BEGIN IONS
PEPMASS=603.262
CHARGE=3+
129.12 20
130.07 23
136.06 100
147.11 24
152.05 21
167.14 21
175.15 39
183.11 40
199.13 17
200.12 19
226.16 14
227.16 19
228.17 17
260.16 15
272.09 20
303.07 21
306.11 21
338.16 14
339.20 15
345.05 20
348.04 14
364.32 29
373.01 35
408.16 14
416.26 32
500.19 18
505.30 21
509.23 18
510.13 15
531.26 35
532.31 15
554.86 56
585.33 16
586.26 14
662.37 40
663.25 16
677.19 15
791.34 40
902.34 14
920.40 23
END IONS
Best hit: QVQNGPS(ph)PEEMDIQR
Certainty: 99%
Elemental formula: C70H115N22O30PS
Theoretical neutral mass: 1806.7608 Da
Explained intensity: 35%
Cleavages seen: 6 of 14
Observed mass: 1806.764 Da
Residues the ladder does not order: Q1-P8
Explained peaks: 662.37 (y5) | 791.34 (y6 or b7) | 175.15 (y1) | 531.26 (y4) | 416.26 (y3) | 920.40 (y7) | 303.07 (y2) | 152.05 (y2 2+) | 200.12 (a2) | 500.19 (b9-H2O 2+ or y8-H2O 2+) | 663.25 (y5 13C) | 532.31 (y4 13C) | 339.20 (b3-NH3) | 338.16 (b3-H2O)

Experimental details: Species of origin: Mus musculus. Recorded on Orbitrap Fusion Lumos. Fragment m/z values are accurate only to about 0.5.